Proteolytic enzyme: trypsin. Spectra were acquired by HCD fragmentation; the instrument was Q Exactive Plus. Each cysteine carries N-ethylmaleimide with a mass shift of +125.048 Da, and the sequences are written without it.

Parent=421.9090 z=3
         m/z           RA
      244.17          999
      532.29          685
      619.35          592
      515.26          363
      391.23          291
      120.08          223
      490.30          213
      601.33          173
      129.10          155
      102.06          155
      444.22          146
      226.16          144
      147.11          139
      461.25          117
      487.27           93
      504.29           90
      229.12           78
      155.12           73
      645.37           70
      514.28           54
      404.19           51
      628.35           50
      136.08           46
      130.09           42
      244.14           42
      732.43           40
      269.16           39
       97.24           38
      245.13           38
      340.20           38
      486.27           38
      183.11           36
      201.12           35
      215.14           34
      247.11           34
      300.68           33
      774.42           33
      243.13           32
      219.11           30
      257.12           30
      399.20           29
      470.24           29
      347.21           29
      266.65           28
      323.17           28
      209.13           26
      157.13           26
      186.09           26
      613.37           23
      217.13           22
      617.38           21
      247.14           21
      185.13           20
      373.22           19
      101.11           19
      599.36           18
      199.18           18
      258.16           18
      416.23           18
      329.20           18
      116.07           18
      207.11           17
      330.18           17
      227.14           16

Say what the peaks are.
  147.11 y1+
  244.17 y2+
  391.23 y3+
  490.30 y4+
  619.35 y5+
  732.43 y6+
  347.21 b3+
  461.25 b4+
  532.29 b5+
  266.65 b5++
  645.37 b6+
  774.42 b7+
  129.10 y1-H2O+
  130.09 y1-NH3+
  226.16 y2-H2O+
  227.14 y2-NH3+
  373.22 y3-H2O+
  601.33 y5-H2O+
  258.16 b2-H2O+
  329.20 b3-H2O+
  330.18 b3-NH3+
  444.22 b4-NH3+
  514.28 b5-H2O+
  515.26 b5-NH3+
  628.35 b6-NH3+
  101.11 a1+
  504.29 a5+
  617.38 a6+
  416.23 precursor-NH3+++
  157.13 AL-CO internal
  185.13 AL internal
  186.09 AN internal
  201.12 EV-CO internal
  215.14 LE-CO internal
  217.13 FP-CO internal
  219.11 FA internal
  229.12 EV internal
  243.13 LE internal
  245.13 FP internal
  247.14 VF internal
  257.12 ANA internal
  404.19 FANA internal
  102.06 Imm-E
  120.08 Imm-F

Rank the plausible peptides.
KFANALEVFPK (prob. 0.99)

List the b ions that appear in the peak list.
b3, b4, b5, b6 and b7.

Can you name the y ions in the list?
y1, y2, y3, y4, y5 and y6.

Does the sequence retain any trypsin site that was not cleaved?
After K1; 1 in total.

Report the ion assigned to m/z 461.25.
That peak, m/z 461.25, is b4+: the first 4 residues (KFAN), charge 1+.